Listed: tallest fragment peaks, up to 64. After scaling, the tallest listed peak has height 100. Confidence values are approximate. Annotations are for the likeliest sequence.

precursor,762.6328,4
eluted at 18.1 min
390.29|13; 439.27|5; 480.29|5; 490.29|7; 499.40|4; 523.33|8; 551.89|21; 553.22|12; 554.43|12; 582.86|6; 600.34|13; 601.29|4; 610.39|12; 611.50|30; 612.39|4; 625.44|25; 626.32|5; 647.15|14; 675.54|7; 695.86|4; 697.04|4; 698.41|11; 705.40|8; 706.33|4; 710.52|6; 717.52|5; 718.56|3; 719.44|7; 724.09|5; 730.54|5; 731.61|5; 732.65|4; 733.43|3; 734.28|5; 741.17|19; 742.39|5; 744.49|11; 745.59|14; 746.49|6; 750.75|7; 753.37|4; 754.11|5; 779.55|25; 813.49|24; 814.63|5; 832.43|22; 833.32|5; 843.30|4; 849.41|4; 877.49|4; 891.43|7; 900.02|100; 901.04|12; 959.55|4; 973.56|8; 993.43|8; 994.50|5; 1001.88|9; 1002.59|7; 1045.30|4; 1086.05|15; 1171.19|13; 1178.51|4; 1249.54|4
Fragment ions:
  551.89 b10²⁺
  553.22 b3
  600.34 y16³⁺
  610.39 b4
  625.44 b11²⁺
  710.52 b13²⁺
  779.55 y13²⁺
  813.49 y23³⁺
  832.43 y24³⁺
  877.49 b7
  900.02 y16²⁺
  959.55 y7
  973.56 y17²⁺
  1001.88 y18²⁺
  1086.05 y20²⁺
  1171.19 y22²⁺
  1249.54 b11
First choice: [TMT6plex]-GEHGPP[Oxidation]GPAGFP[Oxidation]GAP[Oxidation]GQNGEP[Oxidation]GAK[TMT6plex]GER
Match probability: 30%
Alternatives: none found
Neutral mass: 3046.502 Da

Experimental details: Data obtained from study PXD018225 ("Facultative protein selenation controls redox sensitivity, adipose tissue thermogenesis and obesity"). The sample was taken from Mus musculus. Proteins were cut into peptides with trypsin. Measured on LTQ Orbitrap Velos (CID). Fragment tolerance: 0.5 m/z.